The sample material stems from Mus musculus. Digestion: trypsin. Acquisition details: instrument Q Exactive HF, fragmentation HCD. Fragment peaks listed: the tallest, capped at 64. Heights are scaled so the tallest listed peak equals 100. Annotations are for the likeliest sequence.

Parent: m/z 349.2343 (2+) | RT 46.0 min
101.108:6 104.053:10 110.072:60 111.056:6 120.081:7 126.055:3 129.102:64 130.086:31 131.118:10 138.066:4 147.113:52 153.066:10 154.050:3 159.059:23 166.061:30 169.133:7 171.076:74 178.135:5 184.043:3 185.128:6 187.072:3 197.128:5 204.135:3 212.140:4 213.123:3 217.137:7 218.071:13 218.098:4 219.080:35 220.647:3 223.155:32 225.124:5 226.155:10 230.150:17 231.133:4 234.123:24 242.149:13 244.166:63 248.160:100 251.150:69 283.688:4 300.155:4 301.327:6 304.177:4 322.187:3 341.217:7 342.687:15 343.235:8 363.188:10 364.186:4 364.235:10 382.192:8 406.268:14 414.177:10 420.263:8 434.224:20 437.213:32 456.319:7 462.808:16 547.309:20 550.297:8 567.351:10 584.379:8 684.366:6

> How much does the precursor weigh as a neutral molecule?
Taking the proton mass 1.00728 off the m/z and then multiplying by 2 gives 696.454 Da.

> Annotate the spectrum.
147.113 y1 +K | 244.166 y2 +P | 343.235 y3 +V | 456.319 y4 +I | 584.379 y6 +AG | 185.128 b2 +IA | 242.149 b3 +G | 129.102 y1-H2O | 130.086 y1-NH3 | 226.155 y2-H2O | 567.351 y6-NH3 | 101.108 immonium K

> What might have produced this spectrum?
IAGIVPK
Estimated probability: 99%
Runners-up: -

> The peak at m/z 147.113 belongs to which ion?
Ion y1 is the peak at m/z 147.113: the last residue (K), charge 1+.

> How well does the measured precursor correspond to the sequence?
Calculation gives m/z 349.2340, hence an error of +0.9 ppm.